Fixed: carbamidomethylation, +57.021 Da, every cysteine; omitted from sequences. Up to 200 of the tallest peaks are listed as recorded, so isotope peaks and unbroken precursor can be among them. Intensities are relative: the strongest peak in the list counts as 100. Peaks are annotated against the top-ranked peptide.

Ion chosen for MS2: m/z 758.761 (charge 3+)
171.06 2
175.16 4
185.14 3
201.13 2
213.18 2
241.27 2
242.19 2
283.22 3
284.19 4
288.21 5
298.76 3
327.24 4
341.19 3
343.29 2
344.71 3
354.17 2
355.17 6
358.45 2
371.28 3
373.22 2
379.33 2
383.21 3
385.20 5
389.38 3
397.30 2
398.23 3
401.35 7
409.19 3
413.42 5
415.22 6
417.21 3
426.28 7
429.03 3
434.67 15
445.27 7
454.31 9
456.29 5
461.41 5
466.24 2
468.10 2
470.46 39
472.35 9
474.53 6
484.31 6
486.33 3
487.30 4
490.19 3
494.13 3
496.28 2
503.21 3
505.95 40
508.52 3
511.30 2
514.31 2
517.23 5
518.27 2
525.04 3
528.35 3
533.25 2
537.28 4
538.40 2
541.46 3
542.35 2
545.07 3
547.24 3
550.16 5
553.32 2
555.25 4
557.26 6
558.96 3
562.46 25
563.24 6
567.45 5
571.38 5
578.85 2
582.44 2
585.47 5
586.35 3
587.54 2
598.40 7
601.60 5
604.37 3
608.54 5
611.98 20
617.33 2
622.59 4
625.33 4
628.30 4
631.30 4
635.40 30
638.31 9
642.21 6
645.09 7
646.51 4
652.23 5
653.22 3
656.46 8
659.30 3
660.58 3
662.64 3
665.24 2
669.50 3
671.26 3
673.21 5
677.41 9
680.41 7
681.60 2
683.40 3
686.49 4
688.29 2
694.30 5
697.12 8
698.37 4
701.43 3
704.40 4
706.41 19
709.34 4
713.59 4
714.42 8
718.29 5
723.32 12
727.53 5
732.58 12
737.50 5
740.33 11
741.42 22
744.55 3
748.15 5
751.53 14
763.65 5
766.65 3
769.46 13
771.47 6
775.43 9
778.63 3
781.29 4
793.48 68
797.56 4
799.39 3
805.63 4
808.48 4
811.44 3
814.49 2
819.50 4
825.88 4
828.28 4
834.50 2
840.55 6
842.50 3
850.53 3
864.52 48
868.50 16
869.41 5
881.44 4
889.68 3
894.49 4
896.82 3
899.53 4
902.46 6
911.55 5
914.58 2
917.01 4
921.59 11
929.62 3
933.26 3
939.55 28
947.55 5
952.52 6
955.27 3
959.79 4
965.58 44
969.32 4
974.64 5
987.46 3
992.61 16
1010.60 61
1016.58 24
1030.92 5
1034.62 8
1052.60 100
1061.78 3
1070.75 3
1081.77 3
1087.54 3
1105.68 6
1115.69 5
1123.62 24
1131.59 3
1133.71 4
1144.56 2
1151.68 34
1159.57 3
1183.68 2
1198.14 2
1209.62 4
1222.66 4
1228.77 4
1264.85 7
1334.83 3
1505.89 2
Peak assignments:
y(1)	175.16
y(2)	288.21
y(3)	401.35
y(4)	472.35
y(5)	635.40
y(6)	706.41
y(7)	793.48
y(8)	864.52
y(9)	965.58
y(10)	1052.60
y(11)	1151.68
y(12)	1264.85
y(15)	1505.89
b(3)	284.19
b(4)	355.17
b(6)	555.25
b(8)	769.46
b(9)	868.50
b(9)(2+)	434.67
b(10)	939.55
b(10)(2+)	470.46
b(11)	1010.60
b(11)(2+)	505.95
b(12)	1123.62
b(12)(2+)	562.46
b(13)	1222.66
b(13)(2+)	611.98
y(7)-H2O	775.43
b(7)-H2O	638.31
b(10)-H2O	921.59
b(11)-H2O	992.61
b(16)-H2O(2+)	732.58
b(5) or y(4)-H2O	454.31
b(16)(2+) or a(8)	741.42
b(9) 13C	869.41
Best candidate: APDAVTTIVAALVSTASAYALIR
How sure: 98%
Modifications: none; Explained intensity: 54%; Cleavages seen: 18 of 22; Residues whose order the peaks leave open: A1-D3, V5-T6, T7-I8

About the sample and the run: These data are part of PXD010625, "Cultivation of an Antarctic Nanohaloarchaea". Recorded for this sample: run type: fraction series; organism: Candidatus Nanohaloarchaeum antarcticus with Halorubrum lacusprofundi (enrichment co-culture); material: cells (whole cell protein extract); extract: SDS-PAGE gel slice, in-gel trypsin digest; fraction: gel slice below 52 kDa. Digestion of the proteins employed trypsin. The instrument used was Orbitrap Fusion Lumos. MS2 resolution: low (0.5 m/z tolerance).